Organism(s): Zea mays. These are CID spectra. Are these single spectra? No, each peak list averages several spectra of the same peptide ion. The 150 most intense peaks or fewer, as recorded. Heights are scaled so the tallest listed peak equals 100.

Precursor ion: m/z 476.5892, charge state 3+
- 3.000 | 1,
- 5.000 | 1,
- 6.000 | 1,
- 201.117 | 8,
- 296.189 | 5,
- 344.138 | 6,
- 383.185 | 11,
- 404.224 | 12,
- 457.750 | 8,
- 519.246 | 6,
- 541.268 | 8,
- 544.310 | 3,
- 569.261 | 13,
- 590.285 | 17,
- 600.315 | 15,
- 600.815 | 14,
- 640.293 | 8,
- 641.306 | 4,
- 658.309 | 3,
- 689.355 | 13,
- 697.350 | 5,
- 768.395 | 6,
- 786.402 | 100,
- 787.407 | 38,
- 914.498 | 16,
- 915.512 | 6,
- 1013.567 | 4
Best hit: DLDAVKPVADWAK
Confidence: confident
Elemental formula: C65H102N16O20
Calculated monoisotopic mass: 1426.7456 Da
Share of listed intensity explained: 92%
Bonds covered: 10 of 12
Identified fragments: 201.117 -> a2 | 344.138 -> b3 | 383.185 -> int. PVAD | 404.224 -> y3 | 457.750 -> y8^2 | 519.246 -> y4 | 569.261 -> int. PVADW | 590.285 -> y5 | 600.315 -> y11^2 | 600.815 -> y11^2 iso1 | 640.293 -> int. PVADWA | 641.306 -> b12^2 | 689.355 -> y6 | 768.395 -> y7-18 | 786.402 -> y7 | 787.407 -> y7 iso1 | 914.498 -> y8 | 915.512 -> y8 iso1 | 1013.567 -> y9